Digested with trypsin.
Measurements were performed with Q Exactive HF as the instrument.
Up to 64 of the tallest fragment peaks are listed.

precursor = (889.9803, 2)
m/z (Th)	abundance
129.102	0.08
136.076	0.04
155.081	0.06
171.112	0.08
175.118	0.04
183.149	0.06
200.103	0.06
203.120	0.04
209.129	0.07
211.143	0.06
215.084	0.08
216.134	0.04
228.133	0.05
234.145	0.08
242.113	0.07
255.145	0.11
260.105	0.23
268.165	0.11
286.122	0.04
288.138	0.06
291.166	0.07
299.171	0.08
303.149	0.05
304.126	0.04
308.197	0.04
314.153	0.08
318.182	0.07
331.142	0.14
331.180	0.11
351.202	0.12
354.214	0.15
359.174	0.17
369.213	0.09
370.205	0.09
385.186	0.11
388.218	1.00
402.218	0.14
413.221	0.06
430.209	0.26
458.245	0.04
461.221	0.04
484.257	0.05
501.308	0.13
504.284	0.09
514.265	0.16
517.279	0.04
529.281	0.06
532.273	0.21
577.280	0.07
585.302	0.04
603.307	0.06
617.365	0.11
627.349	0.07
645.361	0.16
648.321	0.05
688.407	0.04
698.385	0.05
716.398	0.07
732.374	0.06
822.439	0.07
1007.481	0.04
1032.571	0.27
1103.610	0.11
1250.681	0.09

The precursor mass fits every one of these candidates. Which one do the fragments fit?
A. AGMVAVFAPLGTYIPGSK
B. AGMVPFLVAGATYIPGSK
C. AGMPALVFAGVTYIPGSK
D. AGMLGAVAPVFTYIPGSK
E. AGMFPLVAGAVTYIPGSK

A fits best. The b and y ion matches total 12 for A, 7 for B, 5 for C, 6 for D and 5 for E.

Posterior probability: 0.99
Marked peaks:
mz,ion
129.102,y(1)-H2O
136.076,Imm-Y
155.081,internal PG
171.112,internal VA
183.149,internal PL-CO
211.143,internal PL
216.134,y(2)-H2O
234.145,y(2)
242.113,internal PGS
260.105,b(3)
268.165,internal PLG
288.138,internal GMV
291.166,y(3)
318.182,internal AVF
331.180,a(4)
359.174,b(4)
369.213,internal PLGT
370.205,y(4)-H2O
388.218,y(4)
402.218,a(5)
430.209,b(5)
501.308,y(5)
529.281,b(6)
532.273,internal PLGTY
645.361,internal PLGTYI
822.439,y(8)
1032.571,y(10)
1103.610,y(11)
1250.681,y(12)